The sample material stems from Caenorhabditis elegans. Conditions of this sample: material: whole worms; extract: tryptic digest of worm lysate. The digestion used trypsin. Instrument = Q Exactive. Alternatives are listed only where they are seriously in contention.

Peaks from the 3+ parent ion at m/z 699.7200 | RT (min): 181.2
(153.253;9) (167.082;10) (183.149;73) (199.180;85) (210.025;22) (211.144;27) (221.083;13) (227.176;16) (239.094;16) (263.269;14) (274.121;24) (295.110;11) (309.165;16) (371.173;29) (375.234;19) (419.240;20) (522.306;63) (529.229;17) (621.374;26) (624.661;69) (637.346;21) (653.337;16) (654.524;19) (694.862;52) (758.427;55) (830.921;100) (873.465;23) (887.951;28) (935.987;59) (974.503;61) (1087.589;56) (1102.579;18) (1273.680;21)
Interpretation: LLPLC[Carbamidomethyl]LNWLTDHVFSIR (90%)
Monoisotopic mass: 2096.1241 Da | Explained intensity: 68% | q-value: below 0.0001 | Protein: Probable serine/threonine-protein phosphatase PP2A regulatory subunit (paa-1, Q09543) | Taxon: Caenorhabditis elegans | Residues the ladder does not order: P3-L4, C5-N7, S15-R17
Fragment ions:
  830.921 y13++
  199.180 a2
  183.149 LP-CO internal
  522.306 y4
  974.503 y8
  935.987 y15++
  1087.589 y9
  758.427 y6
  371.173 PLC[Carbamidomethyl] internal
  211.144 LP internal
  621.374 y5
  274.121 LC[Carbamidomethyl] internal
  873.465 y7
  637.346 y10++
  1273.680 y10
  375.234 y3
  227.176 b2